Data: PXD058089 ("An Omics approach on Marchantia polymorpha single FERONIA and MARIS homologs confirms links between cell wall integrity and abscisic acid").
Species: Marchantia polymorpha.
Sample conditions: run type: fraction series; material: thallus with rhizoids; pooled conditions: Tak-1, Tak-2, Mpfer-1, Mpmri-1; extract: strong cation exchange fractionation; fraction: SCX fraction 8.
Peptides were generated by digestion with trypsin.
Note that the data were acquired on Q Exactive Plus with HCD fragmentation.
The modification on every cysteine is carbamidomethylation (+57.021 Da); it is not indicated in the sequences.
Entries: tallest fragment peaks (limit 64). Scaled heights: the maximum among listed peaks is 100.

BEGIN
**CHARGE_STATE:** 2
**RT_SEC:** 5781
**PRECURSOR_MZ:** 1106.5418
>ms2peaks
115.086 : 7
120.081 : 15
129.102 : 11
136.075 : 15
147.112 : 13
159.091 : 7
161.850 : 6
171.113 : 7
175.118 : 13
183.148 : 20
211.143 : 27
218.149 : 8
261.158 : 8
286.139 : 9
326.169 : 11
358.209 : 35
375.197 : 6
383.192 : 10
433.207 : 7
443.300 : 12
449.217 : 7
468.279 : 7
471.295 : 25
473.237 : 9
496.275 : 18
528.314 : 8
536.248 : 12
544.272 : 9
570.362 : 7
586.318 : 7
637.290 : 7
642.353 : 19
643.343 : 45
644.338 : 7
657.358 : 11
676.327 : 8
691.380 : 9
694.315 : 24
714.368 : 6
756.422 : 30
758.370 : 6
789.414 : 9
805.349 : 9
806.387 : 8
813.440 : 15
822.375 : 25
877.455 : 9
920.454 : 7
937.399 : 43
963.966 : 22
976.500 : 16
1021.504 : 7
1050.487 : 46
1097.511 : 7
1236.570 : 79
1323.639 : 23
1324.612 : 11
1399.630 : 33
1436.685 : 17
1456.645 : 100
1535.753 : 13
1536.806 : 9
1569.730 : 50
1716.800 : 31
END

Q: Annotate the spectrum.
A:
mz,ion
120.08,F immonium
129.10,y1-H2O
136.08,Y immonium
147.11,y1
159.09,W immonium
171.11,b2
183.15,int(PL-CO)
211.14,int(PL)
218.15,y2
261.16,int(LF)
286.14,b3
326.17,int(DPL)
358.21,int(PLF)
383.19,b4
449.22,y4
468.28,a5
471.30,int(PLFL)
473.24,int(DPLF)
496.28,b5
528.31,int(PLFLG)
536.25,y5
637.29,y6
643.34,b6
691.38,int(PLFLGY)
694.32,y7
756.42,b7
805.35,y8-NH3
813.44,b8
822.38,y8
937.40,y9
963.97,y17(2+)
976.50,b9
1050.49,y10
1236.57,y11
1399.63,y12
1456.65,y13
1569.73,y14
1716.80,y15

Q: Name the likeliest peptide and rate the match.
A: VADPLFLGYWIDQGTSCAAK (secure, 99%)

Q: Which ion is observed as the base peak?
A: For m/z 1456.645, the assignment is y13: the last 13 residues (GYWIDQGTSCAAK), charge 1+.

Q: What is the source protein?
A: UDP-N-acetylglucosamine pyrophosphorylase (AXG93_4139s1050, A0A176VRC0), residues 264 to 283 (not unique: other genes encoding it, 1).

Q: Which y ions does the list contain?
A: y1, y2, y4, y5, y6, y7, y8, y9, y10, y11, y12, y13, y14, y15 and y17.

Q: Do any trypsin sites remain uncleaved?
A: There are none.